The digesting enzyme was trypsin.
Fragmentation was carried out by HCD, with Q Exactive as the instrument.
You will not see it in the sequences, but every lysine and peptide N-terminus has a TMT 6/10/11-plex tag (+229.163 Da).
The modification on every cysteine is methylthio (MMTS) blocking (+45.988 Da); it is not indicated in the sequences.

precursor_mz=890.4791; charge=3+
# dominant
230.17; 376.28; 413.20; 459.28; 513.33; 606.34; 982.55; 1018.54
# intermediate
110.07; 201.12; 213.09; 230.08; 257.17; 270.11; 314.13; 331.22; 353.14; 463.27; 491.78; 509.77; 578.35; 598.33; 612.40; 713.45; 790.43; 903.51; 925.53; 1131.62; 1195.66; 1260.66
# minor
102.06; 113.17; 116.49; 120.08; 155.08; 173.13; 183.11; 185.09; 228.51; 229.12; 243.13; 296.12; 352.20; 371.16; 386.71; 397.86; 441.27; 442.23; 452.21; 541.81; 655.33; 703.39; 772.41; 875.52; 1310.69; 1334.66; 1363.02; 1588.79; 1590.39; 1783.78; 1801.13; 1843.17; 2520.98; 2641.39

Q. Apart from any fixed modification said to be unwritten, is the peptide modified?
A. Modifications to report: none.

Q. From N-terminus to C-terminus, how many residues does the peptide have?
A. It contains 21 residues.

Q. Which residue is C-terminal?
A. Lysine, i.e. K.

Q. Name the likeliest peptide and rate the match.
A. TQFPSLDIEVDGGVGPDTVHK
Certainty: 99%
Competing matches: nothing close

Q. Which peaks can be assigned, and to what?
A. 102.06 (E immonium), 110.07 (H immonium), 120.08 (F immonium), 155.08 (GP internal), 173.13 (SL-CO internal), 183.11 (SL-H2O internal), 185.09 (PS internal), 201.12 (SL internal), 213.09 (PD internal), 229.12 (LD internal), 230.08 (DGG internal), 230.17 (cleaved tag), 243.13 (IE internal), 257.17 (y2++), 270.11 (GPD internal), 296.12 (PDT-H2O internal), 314.13 (PDT internal), 331.22 (b1), 371.16 (GPDT internal), 376.28 (y1), 413.20 (PSLD internal), 441.27 (b2-H2O), 459.28 (b2), 463.27 (y6++), 491.78 (y7++), 513.33 (y2), 578.35 (a3), 598.33 (y10++), 606.34 (b3), 612.40 (y3), 655.33 (PSLDIE internal), 703.39 (b4), 713.45 (y4), 772.41 (b5-H2O), 790.43 (b5), 875.52 (a6), 903.51 (b6), 925.53 (y6), 982.55 (y7), 1018.54 (b7), 1131.62 (b8), 1195.66 (y10), 1260.66 (b9), 1310.69 (y11), 1588.79 (b13)

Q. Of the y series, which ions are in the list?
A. y1, y2, y3, y4, y6, y7, y10 and y11.